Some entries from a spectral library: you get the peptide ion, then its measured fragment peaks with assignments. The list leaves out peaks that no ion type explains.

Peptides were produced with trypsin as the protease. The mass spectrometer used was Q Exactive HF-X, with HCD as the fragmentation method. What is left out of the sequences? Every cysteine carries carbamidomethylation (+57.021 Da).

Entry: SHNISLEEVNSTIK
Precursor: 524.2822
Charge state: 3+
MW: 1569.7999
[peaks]
102.057 / 84 (imm(E)); 110.073 / 21 (imm(H)); 129.104 / 34 (y1-H2O); 130.088 / 21 (y1-NH3); 147.115 / 44 (y1);
173.131 / 56 (int. IS-CO); 183.115 / 24 (int. IS-H2O); 187.147 / 30 (int. TI-CO); 197.131 / 25 (int. TI-H2O); 201.126 / 42 (int. IS);
215.142 / 29 (int. TI); 225.101 / 75 (b2); 241.085 / 19 (int. EE-H2O); 243.137 / 21 (int. LE); 259.095 / 16 (int. EE);
260.200 / 21 (y2); 339.145 / 53 (b3); 361.250 / 20 (y3); 424.239 / 16 (a4); 448.283 / 35 (y4);
452.231 / 62 (b4); 521.253 / 90 (b5-H2O); 539.265 / 66 (b5); 545.300 / 21 (y5-NH3); 562.328 / 100 (y5);
634.339 / 42 (b6-H2O); 652.350 / 33 (b6); 661.397 / 67 (y6); 781.394 / 29 (b7); 790.441 / 77 (y7);
901.474 / 20 (y8-H2O); 910.439 / 26 (b8); 919.485 / 36 (y8)
Probability: 0.99

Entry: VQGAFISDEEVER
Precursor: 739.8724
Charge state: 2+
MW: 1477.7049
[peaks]
102.057 / 4 (imm(E)); 120.083 / 15 (imm(F)); 129.068 / 10 (int. GA); 175.122 / 19 (y1); 186.090 / 6 (int. QG);
200.142 / 6 (a2); 211.111 / 27 (b2-NH3); 228.138 / 57 (b2); 257.127 / 12 (int. QGA); 276.138 / 12 (int. GAF);
285.160 / 37 (b3); 328.203 / 10 (a4); 356.198 / 14 (b4); 403.233 / 5 (y3); 404.197 / 7 (int. QGAF);
475.274 / 6 (a5); 503.270 / 6 (b5); 532.280 / 5 (y4); 681.331 / 13 (y12-H2O++); 776.353 / 11 (y6);
863.386 / 71 (y7); 976.472 / 42 (y8); 1123.542 / 50 (y9); 1194.581 / 12 (y10); 1251.603 / 100 (y11);
1362.643 / 5 (y12-NH3)
Probability: 0.99